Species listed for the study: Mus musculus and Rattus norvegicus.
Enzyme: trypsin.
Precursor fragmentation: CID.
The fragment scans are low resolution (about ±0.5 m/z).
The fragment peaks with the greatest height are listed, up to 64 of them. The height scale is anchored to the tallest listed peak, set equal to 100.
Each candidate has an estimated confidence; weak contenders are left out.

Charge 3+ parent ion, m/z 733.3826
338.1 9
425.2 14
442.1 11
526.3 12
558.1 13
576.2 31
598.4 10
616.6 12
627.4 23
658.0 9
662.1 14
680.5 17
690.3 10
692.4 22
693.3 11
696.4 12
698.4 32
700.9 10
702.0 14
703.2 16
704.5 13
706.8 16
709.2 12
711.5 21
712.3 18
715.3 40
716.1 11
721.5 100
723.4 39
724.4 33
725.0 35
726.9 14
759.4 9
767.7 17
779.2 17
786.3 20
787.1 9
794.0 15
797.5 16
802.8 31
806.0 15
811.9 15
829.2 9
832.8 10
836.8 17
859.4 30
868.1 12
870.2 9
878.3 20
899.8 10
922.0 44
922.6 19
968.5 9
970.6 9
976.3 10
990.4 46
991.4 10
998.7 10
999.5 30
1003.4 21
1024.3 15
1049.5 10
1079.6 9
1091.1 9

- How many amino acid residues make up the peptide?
  Residues: 21.

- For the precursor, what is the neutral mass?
  2197.126 Da, i.e. (m/z − 1.00728) × 3.

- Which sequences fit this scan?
  TVYVLPVGDADATVVATTSYR
Posterior probability: 0.99

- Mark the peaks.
  - 338.1: y2
- 425.2: y3
- 526.3: y4
- 627.4: y5
- 698.4: y6
- 797.5: y7
- 811.9: y16++
- 999.5: y19++
- 576.2: b5
- 922.0: b19-H2O++

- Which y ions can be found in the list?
  y2, y3, y4, y5, y6, y7, y16 and y19.